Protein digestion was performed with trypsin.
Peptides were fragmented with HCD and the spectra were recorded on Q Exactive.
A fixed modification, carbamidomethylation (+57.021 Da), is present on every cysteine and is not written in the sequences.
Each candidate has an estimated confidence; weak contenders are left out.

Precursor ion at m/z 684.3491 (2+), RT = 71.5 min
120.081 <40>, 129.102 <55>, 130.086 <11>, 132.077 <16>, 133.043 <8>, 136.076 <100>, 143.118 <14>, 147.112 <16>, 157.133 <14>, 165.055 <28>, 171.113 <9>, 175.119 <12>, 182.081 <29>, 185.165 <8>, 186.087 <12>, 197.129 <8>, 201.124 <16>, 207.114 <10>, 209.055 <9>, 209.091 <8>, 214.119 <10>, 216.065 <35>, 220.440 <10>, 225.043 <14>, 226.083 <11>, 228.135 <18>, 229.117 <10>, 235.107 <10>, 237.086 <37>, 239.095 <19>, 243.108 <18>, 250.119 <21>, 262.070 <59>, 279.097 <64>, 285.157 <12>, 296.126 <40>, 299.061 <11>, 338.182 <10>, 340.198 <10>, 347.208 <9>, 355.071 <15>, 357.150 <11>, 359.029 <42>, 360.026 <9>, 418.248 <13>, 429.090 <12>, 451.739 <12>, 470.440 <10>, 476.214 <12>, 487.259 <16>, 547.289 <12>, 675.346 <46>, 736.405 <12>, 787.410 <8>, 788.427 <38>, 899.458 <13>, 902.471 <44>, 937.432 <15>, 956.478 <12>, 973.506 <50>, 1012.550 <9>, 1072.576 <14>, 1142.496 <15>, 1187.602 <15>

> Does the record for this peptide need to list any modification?
No modification to report.

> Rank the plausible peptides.
KAFAEGAINAVNY
Conf.: confident, 99%

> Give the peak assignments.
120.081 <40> imm(F), 129.102 <55> none, 130.086 <11> none, 132.077 <16> none, 133.043 <8> none, 136.076 <100> imm(Y), 143.118 <14> AV-CO internal, 147.112 <16> none, 157.133 <14> none, 165.055 <28> none, 171.113 <9> AV internal, 175.119 <12> none, 182.081 <29> y1+, 185.165 <8> none, 186.087 <12> NA internal, 197.129 <8> none, 201.124 <16> none, 207.114 <10> none, 209.055 <9> none, 209.091 <8> none, 214.119 <10> VN internal, 216.065 <35> none, 220.440 <10> none, 225.043 <14> none, 226.083 <11> none, 228.135 <18> IN internal, 229.117 <10> none, 235.107 <10> none, 237.086 <37> none, 239.095 <19> none, 243.108 <18> none, 250.119 <21> none, 262.070 <59> none, 279.097 <64> y2-NH3+, 285.157 <12> NAV internal, 296.126 <40> y2+, 299.061 <11> none, 338.182 <10> b7++, 340.198 <10> none, 347.208 <9> b3+, 355.071 <15> none, 357.150 <11> none, 359.029 <42> none, 360.026 <9> none, 418.248 <13> b4+, 429.090 <12> none, 451.739 <12> b9++, 470.440 <10> none, 476.214 <12> none, 487.259 <16> b10++, 547.289 <12> b5+, 675.346 <46> b7+, 736.405 <12> none, 787.410 <8> none, 788.427 <38> b8+, 899.458 <13> none, 902.471 <44> b9+, 937.432 <15> none, 956.478 <12> b10-NH3+, 973.506 <50> b10+, 1012.550 <9> none, 1072.576 <14> b11+, 1142.496 <15> none, 1187.602 <15> none

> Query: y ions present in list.
y1 and y2.

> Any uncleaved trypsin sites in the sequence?
Cleavage did not occur after K1; the total is 1.

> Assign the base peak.
Ion: imm(Y). m/z: 136.076. Corresponds to the immonium ion of tyrosine.